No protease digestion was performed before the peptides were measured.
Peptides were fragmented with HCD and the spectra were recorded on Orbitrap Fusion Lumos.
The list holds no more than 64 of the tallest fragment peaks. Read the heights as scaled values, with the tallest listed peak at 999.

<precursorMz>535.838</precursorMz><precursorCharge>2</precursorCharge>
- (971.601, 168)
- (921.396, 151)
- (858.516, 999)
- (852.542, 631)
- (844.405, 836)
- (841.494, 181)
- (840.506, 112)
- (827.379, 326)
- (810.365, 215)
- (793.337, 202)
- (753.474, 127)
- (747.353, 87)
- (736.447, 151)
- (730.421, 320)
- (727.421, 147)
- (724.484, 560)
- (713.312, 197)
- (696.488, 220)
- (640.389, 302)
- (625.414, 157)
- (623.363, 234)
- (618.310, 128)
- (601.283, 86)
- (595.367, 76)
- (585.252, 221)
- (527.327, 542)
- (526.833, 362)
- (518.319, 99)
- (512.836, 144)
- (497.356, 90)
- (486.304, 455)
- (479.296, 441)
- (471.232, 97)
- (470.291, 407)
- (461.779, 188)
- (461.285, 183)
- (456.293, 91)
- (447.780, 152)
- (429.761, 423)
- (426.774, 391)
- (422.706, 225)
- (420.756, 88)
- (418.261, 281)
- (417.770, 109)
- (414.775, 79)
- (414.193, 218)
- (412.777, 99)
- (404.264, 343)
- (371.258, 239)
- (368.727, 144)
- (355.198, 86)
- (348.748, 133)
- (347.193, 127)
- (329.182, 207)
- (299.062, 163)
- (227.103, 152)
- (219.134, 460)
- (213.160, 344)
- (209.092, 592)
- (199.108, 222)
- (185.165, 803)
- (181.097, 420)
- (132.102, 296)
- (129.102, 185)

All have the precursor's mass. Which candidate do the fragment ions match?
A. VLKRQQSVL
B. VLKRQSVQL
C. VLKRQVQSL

Answer: C

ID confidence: very strong
Peak identities:
* 132.102 = y(1)
* 185.165 = a(2)
* 213.160 = b(2)
* 219.134 = y(2)
* 329.182 = y(3)-H2O
* 347.193 = y(3)
* 417.770 = b(7)-H2O 2+
* 418.261 = b(7)-NH3 2+
* 420.756 = y(7)-H2O 2+
* 426.774 = b(7) 2+
* 429.761 = y(7) 2+
* 461.285 = b(8)-H2O 2+
* 461.779 = b(8)-NH3 2+
* 470.291 = b(8) 2+
* 486.304 = y(8) 2+
* 497.356 = b(4)
* 526.833 = prec-H2O 2+
* 527.327 = prec-NH3 2+
* 625.414 = b(5)
* 696.488 = a(6)
* 724.484 = b(6)
* 730.421 = y(6)
* 840.506 = y(7)-H2O
* 841.494 = y(7)-NH3
* 852.542 = b(7)
* 858.516 = y(7)
* 971.601 = y(8)